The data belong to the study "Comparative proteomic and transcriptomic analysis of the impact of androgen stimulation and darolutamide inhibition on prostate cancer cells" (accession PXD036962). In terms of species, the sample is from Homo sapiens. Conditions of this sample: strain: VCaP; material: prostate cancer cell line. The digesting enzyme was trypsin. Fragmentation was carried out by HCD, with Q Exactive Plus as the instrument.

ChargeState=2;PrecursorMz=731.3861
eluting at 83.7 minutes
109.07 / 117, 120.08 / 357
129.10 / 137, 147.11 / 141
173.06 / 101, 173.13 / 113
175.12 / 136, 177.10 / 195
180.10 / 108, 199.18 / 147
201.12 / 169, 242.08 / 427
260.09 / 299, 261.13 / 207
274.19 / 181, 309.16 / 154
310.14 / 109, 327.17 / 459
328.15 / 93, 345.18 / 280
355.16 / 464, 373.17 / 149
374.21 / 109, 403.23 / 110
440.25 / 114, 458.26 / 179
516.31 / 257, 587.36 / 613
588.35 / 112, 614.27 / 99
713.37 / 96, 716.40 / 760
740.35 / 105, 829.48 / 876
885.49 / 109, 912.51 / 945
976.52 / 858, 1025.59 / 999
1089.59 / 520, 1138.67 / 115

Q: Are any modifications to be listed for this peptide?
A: Yes. Mods: deamidation on N2 and oxidation on M6.

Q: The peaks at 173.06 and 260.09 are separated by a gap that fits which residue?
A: A difference of 87.03 is observed; it matches serine (S), residue mass 87.03.

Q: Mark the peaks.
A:
1025.59 → y9-CH4SO
912.51 → y8-CH4SO
829.48 → y7
976.52 → y8
716.40 → y6
587.36 → y5
1089.59 → y9
355.16 → b4-H2O
242.08 → b3-H2O
260.09 → b3
345.18 → a4
516.31 → y4
261.13 → internal IM(+15.99)
274.19 → y2
201.12 → internal SI
373.17 → b4
173.13 → internal SI-CO
403.23 → y3
374.21 → internal IIM(+15.99)
173.06 → b2

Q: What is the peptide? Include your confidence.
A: GN(+0.98)SIIM(+15.99)LEALERV (98%)

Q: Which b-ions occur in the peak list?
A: b2, b3 and b4.